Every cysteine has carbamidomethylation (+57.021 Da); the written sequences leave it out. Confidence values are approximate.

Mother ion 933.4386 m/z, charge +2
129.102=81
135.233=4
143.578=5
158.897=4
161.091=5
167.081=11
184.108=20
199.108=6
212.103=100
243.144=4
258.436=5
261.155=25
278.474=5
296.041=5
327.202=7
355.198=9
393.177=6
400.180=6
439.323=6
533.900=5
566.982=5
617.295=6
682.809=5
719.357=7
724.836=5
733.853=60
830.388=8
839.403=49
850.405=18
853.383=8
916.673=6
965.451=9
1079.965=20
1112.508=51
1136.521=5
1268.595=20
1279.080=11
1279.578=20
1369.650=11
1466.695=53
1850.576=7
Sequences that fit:
1) TSPNPTGVFDMNSGTVNK - confident
Theoretical neutral mass: 1864.8625 Da
Error: +0.1 ppm
Matched intensity: 79%
Bond coverage: 9 of 17
Source protein: AP complex subunit beta (TRIADDRAFT_57237, B3RYW3)
Peak labels:
  129.102 y1-H2O+
  161.091 a2+
  184.108 int. PN-CO
  199.108 int. PT
  212.103 int. PN
  243.144 y2-H2O+
  261.155 y2+
  355.198 int. PTGV
  400.180 b4+
  617.295 int. PTGVFD
  719.357 y7+
  724.836 y14-H2O++
  733.853 y14++
  830.388 y16-H2O++
  839.403 y16++
  850.405 y8+
  965.451 y9+
  1112.508 y10+
  1268.595 y12+
  1369.650 y13+
  1466.695 y14+

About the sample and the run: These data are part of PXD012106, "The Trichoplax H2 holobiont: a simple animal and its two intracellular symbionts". The analysed material came from Trichoplax sp. H2. Experimental condition: material: whole animals. Peptides were generated by digestion with trypsin. Spectra were recorded on Q Exactive using HCD fragmentation.